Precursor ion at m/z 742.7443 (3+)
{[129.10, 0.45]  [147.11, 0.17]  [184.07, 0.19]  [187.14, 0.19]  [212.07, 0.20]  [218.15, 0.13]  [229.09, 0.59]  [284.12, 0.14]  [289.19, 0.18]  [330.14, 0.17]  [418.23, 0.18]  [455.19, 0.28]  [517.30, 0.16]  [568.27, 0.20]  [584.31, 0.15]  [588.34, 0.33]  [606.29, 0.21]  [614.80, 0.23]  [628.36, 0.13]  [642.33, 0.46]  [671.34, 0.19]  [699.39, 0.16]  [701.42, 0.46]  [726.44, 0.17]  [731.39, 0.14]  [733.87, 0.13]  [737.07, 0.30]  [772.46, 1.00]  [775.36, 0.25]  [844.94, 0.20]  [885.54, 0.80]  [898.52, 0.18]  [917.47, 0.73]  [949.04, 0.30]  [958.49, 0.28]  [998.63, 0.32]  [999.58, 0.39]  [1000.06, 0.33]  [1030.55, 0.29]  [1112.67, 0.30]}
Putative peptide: NNTTSKEPNKNLLALAVEAAK, very strong
Cleavages seen: 15 of 20; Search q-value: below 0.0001; Protein match: methylmalonyl-CoA mutase (Celly_0246, F0RH43); Location: 511-531; Order not shown by the fragments: S5-E7, P8-K10
Fragment ions: y1+ at 147.11, y2+ at 218.15, y3+ at 289.19, y4+ at 418.23, y5+ at 517.30, y6+ at 588.34, y7+ at 701.42, y8+ at 772.46, y9+ at 885.54, y10+ at 998.63, y11+ at 1112.67, y14++ at 726.44, y17++ at 898.52, y18++ at 949.04, b2+ at 229.09, b3+ at 330.14, b7+ at 775.36, b11++ at 614.80, b12++ at 671.34, y1-H2O+ at 129.10, b2-NH3+ at 212.07, b11-NH3++ at 606.29, precursor-NH3+++ at 737.07

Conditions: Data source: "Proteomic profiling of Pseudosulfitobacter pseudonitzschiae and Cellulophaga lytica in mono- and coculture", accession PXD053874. Species in the dataset: Cellulophaga lytica and Pseudosulfitobacter pseudonitzschiae. Proteins were digested with trypsin. Recorded with HCD fragmentation (instrument: Orbitrap Exploris 480).